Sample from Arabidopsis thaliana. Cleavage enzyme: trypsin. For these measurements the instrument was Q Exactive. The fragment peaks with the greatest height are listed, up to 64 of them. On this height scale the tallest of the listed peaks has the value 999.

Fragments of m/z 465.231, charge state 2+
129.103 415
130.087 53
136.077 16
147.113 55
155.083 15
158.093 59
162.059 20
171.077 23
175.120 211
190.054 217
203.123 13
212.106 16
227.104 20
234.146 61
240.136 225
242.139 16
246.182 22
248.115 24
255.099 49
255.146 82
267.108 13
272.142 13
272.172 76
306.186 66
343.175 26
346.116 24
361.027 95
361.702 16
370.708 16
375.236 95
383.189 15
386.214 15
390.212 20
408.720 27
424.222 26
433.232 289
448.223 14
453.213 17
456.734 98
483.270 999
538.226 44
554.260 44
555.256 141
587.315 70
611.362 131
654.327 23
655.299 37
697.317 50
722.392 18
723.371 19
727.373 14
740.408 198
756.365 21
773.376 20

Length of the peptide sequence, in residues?
Its length is 7 residues.

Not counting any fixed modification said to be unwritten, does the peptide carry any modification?
Yes. What should be reported: acetylation on the N-terminus and oxidation on M1.

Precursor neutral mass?
Computed: 928.447 Da. Method: (m/z − 1.00728) × 2.

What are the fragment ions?
y1-NH3 at 158.093, a1 at 162.059, y1 at 175.120, b1 at 190.054, PN internal at 212.106, y4 2+ at 242.139, b2-CH4SO at 255.099, y2-NH3 at 255.146, y2 at 272.172, y5 2+ at 306.186, y6-H2O 2+ at 361.702, y6 2+ at 370.708, y3 at 386.214, parent-CH4SO 2+ at 433.232, y4 at 483.270, y5 at 611.362, y6-H2O at 722.392, y6 at 740.408

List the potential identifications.
[Acetyl]-M[Oxidation]EKPNPR
Conf.: 0.99
Not ruled out: none in contention

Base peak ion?
m/z 483.270: y4, the last 4 residues (PNPR), charge 1+.

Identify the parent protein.
Calcium-dependent protein kinase 4 (CPK4, Q38869), residues 1 to 7.

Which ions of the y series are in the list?
y1, y2, y3, y4, y5 and y6.

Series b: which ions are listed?
b1.